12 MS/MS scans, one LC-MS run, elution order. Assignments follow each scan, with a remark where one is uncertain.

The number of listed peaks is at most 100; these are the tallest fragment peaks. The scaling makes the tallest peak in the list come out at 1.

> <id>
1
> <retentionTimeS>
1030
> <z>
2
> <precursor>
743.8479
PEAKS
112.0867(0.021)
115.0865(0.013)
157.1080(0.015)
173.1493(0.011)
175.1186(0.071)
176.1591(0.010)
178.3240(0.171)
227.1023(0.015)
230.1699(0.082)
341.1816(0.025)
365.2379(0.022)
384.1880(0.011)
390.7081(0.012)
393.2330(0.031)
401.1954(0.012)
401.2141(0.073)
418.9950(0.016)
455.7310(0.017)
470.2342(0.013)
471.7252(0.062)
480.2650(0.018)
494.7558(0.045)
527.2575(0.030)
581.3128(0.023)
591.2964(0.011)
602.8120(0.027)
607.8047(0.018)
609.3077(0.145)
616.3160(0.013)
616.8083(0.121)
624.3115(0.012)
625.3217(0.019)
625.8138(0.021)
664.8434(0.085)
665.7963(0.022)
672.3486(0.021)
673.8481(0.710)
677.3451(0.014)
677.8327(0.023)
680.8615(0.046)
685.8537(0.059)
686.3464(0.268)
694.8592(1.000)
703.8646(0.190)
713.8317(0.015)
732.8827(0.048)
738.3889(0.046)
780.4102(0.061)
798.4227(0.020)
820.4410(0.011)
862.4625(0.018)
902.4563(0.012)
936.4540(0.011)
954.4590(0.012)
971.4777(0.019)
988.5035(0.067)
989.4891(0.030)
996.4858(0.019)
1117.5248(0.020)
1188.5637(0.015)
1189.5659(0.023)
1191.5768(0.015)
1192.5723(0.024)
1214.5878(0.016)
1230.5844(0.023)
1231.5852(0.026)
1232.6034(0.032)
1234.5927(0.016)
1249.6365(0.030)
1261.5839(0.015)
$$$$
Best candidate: (tmt)-YSEPRGS(ph)PER
Estimated confidence: 0.95
Elemental formula: C57[13C]4H97N17[15N]O23P
Fragment annotation: 175.12 [y1], 401.21 [y3], 393.23 [b1], 480.27 [b2], 609.31 [b3], 862.46 [b5], 157.11 [y1-H2O], 384.19 [y3-NH3], 470.23 [y4-H3PO4], 527.26 [y5-H3PO4], 780.41 [y7-H3PO4], 390.71 [y7-H3PO4++], 996.49 [y9-H3PO4], 591.30 [b3-H2O], 902.46 [b6-NH3], 988.50 [b7-H3PO4], 494.76 [b7-H3PO4++], 607.80 [b9-H3PO4++], 365.24 [a1], 581.31 [a3], 694.86 [precursor-H3PO4++], 227.10 [EP internal], 112.09 [immonium R-NH3], 230.17 [whole tag]

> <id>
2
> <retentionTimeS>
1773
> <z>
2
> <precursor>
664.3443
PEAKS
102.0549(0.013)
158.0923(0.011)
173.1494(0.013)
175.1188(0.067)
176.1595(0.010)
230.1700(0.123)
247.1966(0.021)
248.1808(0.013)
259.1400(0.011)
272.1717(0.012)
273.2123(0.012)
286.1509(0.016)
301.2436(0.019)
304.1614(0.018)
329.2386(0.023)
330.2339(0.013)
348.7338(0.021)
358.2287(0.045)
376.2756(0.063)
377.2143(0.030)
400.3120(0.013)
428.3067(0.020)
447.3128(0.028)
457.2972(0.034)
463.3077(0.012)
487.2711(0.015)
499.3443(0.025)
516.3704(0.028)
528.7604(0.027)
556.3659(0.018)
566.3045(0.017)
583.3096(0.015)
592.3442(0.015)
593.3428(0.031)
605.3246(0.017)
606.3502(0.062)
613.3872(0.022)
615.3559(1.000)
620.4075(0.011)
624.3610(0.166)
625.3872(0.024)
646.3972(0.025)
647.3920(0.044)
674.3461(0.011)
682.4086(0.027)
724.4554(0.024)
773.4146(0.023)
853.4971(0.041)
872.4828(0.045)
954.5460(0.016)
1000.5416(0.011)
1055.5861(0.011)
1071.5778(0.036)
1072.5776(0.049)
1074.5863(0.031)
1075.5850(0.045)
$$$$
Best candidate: (tmt)-QVVS(ph)VETTR
Estimated confidence: 0.98
Elemental formula: C50[13C]4H96N14[15N]O21P
Fragment annotation: 175.12 [y1], 377.21 [y3], 605.32 [y5], 358.23 [b1], 457.30 [b2], 556.37 [b3], 158.09 [y1-NH3], 259.14 [y2-NH3], 674.35 [y6-H3PO4], 773.41 [y7-H3PO4], 872.48 [y8-H3PO4], 625.39 [b4-H3PO4], 724.46 [b5-H3PO4], 853.50 [b6-H3PO4], 954.55 [b7-H3PO4], 1055.59 [b8-H3PO4], 330.23 [a1], 615.36 [precursor-H3PO4++], 102.05 [immonium E], 230.17 [whole tag]

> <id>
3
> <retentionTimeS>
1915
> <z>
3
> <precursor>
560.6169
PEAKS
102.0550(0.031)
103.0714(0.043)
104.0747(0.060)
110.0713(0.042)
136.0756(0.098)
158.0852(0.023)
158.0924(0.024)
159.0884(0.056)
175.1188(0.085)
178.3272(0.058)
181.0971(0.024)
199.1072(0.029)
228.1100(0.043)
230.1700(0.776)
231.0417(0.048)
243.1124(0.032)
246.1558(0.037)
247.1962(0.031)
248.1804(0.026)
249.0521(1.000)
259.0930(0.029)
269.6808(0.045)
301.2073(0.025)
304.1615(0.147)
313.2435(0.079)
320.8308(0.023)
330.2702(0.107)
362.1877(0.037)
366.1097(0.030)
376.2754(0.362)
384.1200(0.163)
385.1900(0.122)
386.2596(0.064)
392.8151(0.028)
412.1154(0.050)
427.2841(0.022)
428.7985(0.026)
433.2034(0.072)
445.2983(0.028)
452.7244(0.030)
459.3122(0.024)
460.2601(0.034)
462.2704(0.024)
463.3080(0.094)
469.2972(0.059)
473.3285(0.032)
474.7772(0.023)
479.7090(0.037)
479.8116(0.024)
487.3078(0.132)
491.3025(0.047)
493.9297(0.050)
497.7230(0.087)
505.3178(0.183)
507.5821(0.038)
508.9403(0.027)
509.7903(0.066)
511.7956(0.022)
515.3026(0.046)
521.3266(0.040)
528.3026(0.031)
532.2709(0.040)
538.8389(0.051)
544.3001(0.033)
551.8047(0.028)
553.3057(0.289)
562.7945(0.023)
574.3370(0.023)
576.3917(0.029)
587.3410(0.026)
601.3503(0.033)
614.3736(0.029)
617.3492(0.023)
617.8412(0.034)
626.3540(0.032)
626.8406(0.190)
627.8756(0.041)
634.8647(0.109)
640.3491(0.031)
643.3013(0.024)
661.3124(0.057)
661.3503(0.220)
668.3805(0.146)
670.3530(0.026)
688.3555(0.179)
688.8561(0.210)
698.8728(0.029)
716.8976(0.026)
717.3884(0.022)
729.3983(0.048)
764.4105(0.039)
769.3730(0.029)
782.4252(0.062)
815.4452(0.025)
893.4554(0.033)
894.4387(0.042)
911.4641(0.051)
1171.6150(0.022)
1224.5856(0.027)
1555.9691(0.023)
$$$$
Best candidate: none found

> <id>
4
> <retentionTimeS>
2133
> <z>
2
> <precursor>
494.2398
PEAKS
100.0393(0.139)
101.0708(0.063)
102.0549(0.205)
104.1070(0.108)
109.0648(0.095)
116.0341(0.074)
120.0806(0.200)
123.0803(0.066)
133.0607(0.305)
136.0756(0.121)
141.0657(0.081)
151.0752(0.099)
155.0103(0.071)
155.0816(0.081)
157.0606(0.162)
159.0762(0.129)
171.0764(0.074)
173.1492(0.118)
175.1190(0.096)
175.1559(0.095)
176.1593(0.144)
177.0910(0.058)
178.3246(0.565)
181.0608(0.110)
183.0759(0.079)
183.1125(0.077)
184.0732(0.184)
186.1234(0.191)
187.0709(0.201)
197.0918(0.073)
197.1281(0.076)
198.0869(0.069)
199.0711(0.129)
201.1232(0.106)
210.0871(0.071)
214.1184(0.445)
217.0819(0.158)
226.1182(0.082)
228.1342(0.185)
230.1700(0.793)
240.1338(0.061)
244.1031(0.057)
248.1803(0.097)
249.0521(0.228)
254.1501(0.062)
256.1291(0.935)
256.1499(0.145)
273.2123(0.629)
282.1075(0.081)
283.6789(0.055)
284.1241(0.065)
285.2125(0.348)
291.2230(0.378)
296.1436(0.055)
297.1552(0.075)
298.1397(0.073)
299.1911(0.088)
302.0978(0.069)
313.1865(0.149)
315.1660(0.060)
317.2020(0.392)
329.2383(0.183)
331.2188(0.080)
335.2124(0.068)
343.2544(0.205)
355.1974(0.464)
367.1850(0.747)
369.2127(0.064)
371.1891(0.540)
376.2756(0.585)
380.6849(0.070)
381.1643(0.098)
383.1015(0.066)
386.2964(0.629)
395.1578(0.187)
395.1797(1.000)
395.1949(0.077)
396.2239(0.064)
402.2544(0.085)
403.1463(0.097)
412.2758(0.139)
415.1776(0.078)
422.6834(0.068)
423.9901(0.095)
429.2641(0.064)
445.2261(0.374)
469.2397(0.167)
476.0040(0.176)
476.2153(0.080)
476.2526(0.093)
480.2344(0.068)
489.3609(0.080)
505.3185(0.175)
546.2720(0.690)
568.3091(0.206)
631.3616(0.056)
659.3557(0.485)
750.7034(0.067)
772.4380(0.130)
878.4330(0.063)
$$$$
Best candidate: none found

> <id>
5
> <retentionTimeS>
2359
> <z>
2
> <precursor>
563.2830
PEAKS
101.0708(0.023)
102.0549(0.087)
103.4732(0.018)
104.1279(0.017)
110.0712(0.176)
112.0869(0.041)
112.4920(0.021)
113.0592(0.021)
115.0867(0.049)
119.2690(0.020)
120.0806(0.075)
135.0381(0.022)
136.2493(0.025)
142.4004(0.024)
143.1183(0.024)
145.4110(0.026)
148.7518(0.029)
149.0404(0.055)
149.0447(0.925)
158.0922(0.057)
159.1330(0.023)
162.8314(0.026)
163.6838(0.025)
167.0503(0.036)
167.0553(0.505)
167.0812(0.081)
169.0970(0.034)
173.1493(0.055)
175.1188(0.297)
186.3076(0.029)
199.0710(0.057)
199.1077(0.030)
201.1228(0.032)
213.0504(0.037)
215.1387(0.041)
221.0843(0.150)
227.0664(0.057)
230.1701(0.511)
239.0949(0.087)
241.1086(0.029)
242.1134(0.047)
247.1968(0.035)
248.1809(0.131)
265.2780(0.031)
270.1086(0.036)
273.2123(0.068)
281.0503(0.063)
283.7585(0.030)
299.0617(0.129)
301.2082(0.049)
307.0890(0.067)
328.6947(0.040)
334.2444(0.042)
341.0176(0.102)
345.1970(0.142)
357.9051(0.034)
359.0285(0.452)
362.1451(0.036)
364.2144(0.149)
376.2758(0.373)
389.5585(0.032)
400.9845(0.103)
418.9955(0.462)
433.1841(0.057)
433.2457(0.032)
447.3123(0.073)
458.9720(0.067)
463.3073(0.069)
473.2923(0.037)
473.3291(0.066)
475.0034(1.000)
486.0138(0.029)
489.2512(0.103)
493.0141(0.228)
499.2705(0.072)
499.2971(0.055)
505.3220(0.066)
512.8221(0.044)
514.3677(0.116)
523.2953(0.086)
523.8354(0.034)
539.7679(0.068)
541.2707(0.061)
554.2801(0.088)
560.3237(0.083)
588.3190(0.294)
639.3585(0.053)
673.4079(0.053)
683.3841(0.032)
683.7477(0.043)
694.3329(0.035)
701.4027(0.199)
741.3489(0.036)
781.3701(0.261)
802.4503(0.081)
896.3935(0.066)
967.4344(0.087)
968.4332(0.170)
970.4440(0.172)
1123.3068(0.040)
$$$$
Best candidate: (tmt)-DSGVITC(mmts)R
Estimated confidence: 0.95
Elemental formula: C42[13C]4H81N12[15N]O15S2
Fragment annotation: 175.12 [y1], 694.33 [y6], 781.37 [y7], 345.20 [b1], 489.25 [b3], 588.32 [b4], 701.40 [b5], 802.45 [b6], 158.09 [y1-NH3], 307.09 [y2-NH3], 560.32 [a4], 673.41 [a5], 554.28 [precursor-H2O++], 112.09 [immonium R-NH3], 230.17 [whole tag]

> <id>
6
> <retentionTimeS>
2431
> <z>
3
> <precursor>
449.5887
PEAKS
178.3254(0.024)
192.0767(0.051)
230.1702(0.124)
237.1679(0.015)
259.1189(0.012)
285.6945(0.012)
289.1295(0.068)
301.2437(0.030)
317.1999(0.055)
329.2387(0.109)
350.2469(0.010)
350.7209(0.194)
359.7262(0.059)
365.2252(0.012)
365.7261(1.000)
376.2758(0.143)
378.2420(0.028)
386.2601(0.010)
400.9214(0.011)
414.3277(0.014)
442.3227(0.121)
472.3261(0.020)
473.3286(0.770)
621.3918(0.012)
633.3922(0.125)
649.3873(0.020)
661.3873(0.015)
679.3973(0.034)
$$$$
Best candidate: no reliable match

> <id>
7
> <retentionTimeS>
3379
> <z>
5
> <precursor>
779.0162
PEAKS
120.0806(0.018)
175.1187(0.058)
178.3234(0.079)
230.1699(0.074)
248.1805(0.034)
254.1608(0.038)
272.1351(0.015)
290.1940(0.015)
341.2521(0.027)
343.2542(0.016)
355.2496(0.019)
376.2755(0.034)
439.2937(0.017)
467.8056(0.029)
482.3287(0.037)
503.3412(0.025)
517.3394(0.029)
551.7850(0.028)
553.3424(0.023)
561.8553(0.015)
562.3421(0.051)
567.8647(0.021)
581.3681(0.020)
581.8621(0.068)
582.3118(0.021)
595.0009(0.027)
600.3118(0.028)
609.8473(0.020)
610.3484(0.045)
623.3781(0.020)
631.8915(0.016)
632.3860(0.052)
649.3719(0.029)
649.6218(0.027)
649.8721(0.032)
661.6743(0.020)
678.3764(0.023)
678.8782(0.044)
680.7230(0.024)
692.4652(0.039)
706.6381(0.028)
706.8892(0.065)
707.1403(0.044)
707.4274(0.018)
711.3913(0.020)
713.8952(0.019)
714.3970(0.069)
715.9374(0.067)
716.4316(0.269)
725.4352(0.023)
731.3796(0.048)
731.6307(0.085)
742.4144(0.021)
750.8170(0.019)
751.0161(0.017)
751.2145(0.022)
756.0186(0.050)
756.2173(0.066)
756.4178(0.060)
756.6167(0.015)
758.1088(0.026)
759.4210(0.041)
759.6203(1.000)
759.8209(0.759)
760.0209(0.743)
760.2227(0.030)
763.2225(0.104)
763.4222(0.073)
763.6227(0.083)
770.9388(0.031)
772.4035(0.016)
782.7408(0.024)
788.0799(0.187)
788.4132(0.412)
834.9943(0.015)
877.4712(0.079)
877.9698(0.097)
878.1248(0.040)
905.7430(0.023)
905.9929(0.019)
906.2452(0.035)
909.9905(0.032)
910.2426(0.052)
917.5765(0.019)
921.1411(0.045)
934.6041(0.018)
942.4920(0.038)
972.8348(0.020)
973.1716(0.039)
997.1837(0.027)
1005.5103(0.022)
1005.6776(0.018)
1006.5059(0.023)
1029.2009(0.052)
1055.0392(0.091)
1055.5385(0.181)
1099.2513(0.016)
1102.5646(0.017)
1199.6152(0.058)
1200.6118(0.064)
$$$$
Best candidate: unassigned

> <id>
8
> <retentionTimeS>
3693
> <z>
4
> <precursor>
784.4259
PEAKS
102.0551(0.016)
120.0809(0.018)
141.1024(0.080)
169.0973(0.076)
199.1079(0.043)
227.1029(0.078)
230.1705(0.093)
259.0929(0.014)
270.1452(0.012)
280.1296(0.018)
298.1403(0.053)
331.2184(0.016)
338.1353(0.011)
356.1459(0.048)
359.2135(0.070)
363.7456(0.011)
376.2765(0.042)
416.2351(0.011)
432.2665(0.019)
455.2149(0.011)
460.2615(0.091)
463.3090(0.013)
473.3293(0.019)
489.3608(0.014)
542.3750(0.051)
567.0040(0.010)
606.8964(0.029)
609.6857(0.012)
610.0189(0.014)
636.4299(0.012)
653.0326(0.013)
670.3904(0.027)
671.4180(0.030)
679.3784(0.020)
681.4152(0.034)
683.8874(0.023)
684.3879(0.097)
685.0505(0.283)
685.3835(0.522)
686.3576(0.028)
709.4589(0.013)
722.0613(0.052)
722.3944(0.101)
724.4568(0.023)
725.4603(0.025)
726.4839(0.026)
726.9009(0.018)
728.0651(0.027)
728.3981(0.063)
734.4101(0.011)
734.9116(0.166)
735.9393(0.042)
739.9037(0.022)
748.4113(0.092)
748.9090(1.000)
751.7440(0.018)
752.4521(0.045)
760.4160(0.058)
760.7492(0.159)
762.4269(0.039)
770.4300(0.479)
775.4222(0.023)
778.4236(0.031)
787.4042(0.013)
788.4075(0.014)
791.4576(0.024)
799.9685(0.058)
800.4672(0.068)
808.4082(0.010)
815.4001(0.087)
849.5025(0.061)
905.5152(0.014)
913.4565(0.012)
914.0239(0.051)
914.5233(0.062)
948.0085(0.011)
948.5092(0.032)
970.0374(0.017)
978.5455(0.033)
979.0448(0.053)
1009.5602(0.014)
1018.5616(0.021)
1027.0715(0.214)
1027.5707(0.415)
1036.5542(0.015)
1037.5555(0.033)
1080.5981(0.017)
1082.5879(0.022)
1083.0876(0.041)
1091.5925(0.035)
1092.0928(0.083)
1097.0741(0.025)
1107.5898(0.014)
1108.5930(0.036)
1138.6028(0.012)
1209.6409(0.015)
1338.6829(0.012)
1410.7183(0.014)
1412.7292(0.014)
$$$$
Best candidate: unassigned

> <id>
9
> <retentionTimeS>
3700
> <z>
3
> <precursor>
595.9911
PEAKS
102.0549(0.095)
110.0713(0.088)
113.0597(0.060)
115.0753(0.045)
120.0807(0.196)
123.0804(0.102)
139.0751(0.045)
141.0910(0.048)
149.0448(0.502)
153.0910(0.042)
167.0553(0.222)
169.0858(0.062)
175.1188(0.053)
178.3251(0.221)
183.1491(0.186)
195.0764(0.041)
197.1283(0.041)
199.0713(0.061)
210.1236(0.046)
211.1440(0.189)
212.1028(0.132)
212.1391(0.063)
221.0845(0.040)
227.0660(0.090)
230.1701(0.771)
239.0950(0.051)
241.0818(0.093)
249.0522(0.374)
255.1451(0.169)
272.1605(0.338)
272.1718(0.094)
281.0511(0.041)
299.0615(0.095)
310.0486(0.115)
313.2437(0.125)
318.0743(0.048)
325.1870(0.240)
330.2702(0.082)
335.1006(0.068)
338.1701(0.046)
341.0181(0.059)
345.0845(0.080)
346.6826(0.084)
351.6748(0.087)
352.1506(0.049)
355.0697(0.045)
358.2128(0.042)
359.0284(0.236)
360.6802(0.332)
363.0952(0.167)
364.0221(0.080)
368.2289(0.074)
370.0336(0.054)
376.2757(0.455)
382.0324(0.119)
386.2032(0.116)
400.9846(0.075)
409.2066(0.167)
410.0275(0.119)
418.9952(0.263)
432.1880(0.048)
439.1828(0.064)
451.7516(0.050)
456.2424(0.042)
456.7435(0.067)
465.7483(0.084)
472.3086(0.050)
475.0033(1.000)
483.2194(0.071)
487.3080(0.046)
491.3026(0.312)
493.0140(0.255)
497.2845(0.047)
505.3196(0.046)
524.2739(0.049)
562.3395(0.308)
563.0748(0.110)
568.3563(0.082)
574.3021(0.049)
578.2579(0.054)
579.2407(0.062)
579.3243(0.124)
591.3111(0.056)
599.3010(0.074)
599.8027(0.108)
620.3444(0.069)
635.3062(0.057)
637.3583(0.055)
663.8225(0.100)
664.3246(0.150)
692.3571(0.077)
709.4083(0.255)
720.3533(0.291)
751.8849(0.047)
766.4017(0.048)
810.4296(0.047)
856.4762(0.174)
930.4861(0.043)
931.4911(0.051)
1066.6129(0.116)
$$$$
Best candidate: no reliable match

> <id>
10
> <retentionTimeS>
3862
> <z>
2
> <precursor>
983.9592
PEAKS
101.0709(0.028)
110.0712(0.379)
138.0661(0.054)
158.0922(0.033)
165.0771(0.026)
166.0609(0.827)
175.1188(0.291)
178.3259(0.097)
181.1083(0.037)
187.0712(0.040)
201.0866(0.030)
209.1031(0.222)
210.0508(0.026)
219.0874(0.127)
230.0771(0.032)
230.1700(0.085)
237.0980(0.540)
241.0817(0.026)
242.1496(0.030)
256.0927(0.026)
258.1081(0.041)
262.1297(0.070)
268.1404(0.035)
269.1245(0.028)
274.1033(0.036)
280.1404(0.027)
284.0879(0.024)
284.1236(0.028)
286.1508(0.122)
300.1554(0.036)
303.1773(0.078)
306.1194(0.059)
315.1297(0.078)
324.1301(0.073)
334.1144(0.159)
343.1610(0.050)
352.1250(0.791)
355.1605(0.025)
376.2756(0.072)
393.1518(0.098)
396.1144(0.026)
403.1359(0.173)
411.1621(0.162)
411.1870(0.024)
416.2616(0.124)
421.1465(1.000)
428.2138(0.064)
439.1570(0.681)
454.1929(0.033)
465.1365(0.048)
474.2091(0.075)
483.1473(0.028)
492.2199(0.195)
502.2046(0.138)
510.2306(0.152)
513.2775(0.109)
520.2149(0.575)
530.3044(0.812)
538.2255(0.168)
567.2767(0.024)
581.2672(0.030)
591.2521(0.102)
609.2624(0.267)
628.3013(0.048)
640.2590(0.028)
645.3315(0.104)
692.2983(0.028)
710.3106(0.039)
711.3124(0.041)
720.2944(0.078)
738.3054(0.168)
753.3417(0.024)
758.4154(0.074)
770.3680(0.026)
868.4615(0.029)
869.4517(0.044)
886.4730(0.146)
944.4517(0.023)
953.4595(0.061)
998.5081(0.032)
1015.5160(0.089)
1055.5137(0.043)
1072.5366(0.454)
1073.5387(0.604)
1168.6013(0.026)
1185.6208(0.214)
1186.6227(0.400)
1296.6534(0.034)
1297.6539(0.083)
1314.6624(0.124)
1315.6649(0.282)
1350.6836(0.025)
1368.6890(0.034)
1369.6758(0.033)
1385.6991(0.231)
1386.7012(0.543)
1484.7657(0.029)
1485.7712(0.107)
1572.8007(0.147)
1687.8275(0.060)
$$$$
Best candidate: none found

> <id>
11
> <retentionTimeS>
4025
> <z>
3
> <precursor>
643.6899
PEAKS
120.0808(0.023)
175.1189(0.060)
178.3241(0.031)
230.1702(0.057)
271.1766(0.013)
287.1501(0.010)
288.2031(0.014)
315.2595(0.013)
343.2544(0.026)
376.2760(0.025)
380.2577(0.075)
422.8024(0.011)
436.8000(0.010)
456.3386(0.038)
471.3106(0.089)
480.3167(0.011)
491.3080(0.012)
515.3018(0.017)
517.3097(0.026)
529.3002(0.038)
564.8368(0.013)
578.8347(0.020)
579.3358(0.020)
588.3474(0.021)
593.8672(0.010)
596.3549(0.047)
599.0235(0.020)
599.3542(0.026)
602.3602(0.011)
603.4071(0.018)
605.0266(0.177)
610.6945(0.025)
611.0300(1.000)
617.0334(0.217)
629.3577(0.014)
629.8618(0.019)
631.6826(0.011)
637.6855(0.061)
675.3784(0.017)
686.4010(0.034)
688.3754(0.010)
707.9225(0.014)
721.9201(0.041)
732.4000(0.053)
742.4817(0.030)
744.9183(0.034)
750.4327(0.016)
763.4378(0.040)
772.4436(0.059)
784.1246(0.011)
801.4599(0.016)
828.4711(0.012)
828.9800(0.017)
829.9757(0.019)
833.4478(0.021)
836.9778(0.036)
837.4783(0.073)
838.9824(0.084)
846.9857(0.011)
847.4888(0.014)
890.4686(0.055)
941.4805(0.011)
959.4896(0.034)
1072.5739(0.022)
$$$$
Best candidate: (tmt)-IIFRLS(ph)GTGSAGATIR
Estimated confidence: 0.99
Elemental formula: C79[13C]4H143N23[15N]O26P
Fragment annotation: 175.12 [y1], 288.20 [y2], 517.31 [y5], 588.35 [y6], 675.38 [y7], 732.40 [y8], 833.45 [y9], 890.47 [y10], 343.25 [b1], 456.34 [b2], 603.41 [b3], 380.26 [b4++], 436.80 [b5++], 271.18 [y2-NH3], 959.49 [y11-H3PO4], 1072.57 [y12-H3PO4], 688.38 [y14-H3PO4++], 744.92 [y15-H3PO4++], 742.48 [b4-NH3], 471.31 [b6-H3PO4++], 686.40 [b12-H3PO4++], 721.92 [b13-H3PO4++], 772.44 [b14-H3PO4++], 828.98 [b15-H3PO4++], 315.26 [a1], 611.03 [precursor-H3PO4+++], 637.69 [precursor-H2O+++], 120.08 [immonium F], 230.17 [whole tag]

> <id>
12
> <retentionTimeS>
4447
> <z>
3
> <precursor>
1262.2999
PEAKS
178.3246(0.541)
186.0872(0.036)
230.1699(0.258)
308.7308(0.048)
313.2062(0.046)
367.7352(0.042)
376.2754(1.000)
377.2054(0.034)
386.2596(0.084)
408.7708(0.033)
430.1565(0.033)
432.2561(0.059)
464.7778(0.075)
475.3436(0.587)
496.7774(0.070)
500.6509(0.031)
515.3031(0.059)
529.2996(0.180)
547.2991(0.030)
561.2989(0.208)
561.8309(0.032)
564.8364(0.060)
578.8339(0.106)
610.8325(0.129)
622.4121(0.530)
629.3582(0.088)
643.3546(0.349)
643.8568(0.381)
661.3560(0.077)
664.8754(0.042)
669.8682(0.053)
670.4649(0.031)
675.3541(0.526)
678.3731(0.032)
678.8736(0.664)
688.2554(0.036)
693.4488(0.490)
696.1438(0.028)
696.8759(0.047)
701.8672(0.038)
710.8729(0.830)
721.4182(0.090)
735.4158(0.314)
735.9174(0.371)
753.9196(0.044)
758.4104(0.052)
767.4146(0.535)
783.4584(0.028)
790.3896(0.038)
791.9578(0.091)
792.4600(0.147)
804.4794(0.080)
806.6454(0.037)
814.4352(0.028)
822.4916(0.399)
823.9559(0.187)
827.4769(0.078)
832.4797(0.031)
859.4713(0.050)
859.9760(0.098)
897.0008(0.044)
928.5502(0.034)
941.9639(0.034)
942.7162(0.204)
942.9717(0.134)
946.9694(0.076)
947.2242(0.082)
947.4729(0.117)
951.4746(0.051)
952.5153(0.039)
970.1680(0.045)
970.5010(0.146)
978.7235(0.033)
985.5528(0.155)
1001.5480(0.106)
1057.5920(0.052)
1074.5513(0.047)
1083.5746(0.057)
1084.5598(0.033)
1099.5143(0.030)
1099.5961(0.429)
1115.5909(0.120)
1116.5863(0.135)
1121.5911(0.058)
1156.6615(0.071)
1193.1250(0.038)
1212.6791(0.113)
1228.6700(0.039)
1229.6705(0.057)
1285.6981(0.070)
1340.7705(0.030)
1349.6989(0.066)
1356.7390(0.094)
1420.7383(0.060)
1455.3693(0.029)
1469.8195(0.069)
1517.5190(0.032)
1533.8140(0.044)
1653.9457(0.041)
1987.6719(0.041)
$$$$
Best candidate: no confident match

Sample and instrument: The sample is from Mus musculus. Sample details: strain: C57BL/6J; material: quadriceps muscle; extract: TiO2 phosphopeptide enrichment (acetyl-lysine flow-through); sex: male; mixed groups: young, aged, aged + Corylin, pooled reference. The protease used was trypsin. The instrument in this experiment was Orbitrap Fusion Lumos.